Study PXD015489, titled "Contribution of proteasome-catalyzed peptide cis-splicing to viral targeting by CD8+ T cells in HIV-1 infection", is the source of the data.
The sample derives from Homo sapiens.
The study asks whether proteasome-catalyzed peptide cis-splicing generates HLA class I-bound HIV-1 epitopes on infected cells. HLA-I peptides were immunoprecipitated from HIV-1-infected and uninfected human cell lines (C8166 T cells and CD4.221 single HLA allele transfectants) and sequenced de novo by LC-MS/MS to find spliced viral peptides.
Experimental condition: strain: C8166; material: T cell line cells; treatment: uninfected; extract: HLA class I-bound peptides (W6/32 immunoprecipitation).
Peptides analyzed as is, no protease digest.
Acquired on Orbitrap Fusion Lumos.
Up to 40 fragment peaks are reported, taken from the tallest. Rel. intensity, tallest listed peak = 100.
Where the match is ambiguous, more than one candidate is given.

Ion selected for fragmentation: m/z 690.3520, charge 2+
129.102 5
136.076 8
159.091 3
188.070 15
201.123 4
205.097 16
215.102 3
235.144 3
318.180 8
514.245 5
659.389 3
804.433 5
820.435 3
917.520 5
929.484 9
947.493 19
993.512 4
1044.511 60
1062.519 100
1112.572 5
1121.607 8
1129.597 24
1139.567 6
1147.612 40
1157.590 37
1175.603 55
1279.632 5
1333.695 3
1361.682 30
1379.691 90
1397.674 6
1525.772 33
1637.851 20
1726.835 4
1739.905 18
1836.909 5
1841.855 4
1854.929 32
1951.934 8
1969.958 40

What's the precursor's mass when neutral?
First m/z − 1.00728, then × 2: 1378.689 Da.

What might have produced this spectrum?
EEKRYLQDIW
ID confidence: firm

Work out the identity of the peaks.
136.076: immonium Y, 159.091: immonium W, 205.097: y1+, 318.180: y2+, 929.484: b7-H2O+, 947.493: b7+, 993.512: y7+, 1044.511: b8-H2O+, 1062.519: b8+, 1121.607: y8+, 1147.612: a9+, 1157.590: b9-H2O+, 1175.603: b9+, 1379.691: prec+

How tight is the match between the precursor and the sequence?
The error is +1.0 ppm, given a calculated m/z of 690.3513.

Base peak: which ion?
The ion observed at m/z 1062.519 is b8+. It represents the first 8 residues (EEKRYLQD), charge 1+.

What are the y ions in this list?
y1, y2, y7 and y8.